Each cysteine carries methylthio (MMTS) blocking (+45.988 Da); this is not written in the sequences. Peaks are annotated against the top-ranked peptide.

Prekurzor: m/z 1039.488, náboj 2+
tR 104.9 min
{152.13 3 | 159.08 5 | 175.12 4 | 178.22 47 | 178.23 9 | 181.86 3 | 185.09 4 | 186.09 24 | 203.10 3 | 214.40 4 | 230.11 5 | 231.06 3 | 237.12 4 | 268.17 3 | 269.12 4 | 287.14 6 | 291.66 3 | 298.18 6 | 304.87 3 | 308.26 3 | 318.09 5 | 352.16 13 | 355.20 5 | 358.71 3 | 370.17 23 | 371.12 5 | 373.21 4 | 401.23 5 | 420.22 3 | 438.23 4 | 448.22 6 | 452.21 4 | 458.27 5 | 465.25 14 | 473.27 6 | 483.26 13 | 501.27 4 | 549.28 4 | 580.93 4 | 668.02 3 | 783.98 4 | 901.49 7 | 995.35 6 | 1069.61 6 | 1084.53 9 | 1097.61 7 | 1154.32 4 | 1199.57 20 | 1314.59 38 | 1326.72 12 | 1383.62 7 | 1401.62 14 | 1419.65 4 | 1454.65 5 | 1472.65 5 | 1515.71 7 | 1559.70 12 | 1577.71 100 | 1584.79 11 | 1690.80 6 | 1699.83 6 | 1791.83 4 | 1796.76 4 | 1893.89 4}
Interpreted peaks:
- y14+, 1577.71
- y15+, 1690.80
- y16+, 1791.83
- b2+, 186.09
- b3+, 287.14
- b5+, 501.27
- b8+, 901.49
- b10+, 1097.61
- b12+, 1326.72
- b14+, 1584.79
- b15+, 1699.83
- y2-H2O+, 159.08
- y14-H2O+, 1559.70
- b3-H2O+, 269.12
- b4-H2O+, 370.17
- b5-H2O+, 483.26
- a5+, 473.27
- a10+, 1069.61
- internal TT-H2O, 185.09
- internal TT, 203.10
- internal QT, 230.11
- internal DD, 231.06
- internal PVT, 298.18
- internal DDS, 318.09
- internal PFR, 401.23
Rank 1: GQTTLPFRPVTQEEDDSAS
ID confidence: almost certain
Theoretical neutral mass: 2076.9600 Da | Intensity explained: 49% | Bond coverage: 9 of 18 | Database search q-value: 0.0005 | Source protein: Structural maintenance of chromosomes protein 6 (Smc6, Q924W5) | Position in protein: 1079-1097 | Observed mass: 2076.961 Da

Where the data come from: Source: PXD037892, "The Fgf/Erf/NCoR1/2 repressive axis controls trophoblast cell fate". Source species: Mus musculus. The sample: strain: TSGFP trophoblast stem cell line; material: trophoblast stem cells; genotype: Tbl1x-3xFlag overexpression; treatment: PD0325901; dose: 3 µM; extract: anti-FLAG co-immunoprecipitation of nuclear extract, on-bead digest; method: Orbitrap Fusion Lumos. Enzyme used for proteolysis: trypsin. Precursor fragmentation: HCD.